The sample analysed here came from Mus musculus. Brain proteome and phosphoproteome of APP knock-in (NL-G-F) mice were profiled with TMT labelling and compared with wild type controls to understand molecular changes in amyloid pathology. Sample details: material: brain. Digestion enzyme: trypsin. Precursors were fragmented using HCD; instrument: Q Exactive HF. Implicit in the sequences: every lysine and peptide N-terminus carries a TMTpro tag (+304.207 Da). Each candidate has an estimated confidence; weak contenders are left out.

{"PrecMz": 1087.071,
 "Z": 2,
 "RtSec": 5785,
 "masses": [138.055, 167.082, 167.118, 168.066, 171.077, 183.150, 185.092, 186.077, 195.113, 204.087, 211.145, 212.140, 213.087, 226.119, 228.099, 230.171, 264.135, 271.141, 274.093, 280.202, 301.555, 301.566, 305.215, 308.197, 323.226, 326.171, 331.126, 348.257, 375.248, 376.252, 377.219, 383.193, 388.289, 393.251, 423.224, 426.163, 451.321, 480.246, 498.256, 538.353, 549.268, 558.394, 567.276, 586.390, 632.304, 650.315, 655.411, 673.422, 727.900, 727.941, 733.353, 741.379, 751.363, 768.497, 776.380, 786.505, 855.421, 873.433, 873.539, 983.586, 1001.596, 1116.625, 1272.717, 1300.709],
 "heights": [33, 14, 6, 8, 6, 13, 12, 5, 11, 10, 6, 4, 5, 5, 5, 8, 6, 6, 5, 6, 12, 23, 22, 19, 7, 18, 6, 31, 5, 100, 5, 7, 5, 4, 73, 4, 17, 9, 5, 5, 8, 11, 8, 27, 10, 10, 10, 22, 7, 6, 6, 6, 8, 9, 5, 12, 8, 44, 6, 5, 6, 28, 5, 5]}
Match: APISLSQDPSPPLNGSTTS, 0.99
PTMs: only the fixed ones | Chemical formula: C87[13C]7H154N22[15N]2O34 | Calculated monoisotopic mass: 2172.1235 Da | Bond coverage: 9 of 18 | Protein: Microtubule-associated protein 1A (Map1a, Q9QYR6) | Position in protein: 2039-2057 | Species: Mus musculus | Neutral mass: 2172.127 Da | Termini: one end was not made by the enzyme | Order not fixed by the main ion series: P2-I3, P9-S10, P12-S19
Peaks accounted for: intact tag (305.22) | internal PPL (308.20) | internal SQD (331.13) | a1 (348.26) | b1 (376.25) | a3 (558.39) | b3 (586.39) | b4-H2O (655.41) | b4 (673.42) | b5-H2O (768.50) | y8 (776.38) | b5 (786.51) | y9-H2O (855.42) | y9 (873.43) | b6 (873.54) | b7-H2O (983.59) | b7 (1001.60) | b8 (1116.63) | a10 (1272.72) | b10 (1300.71)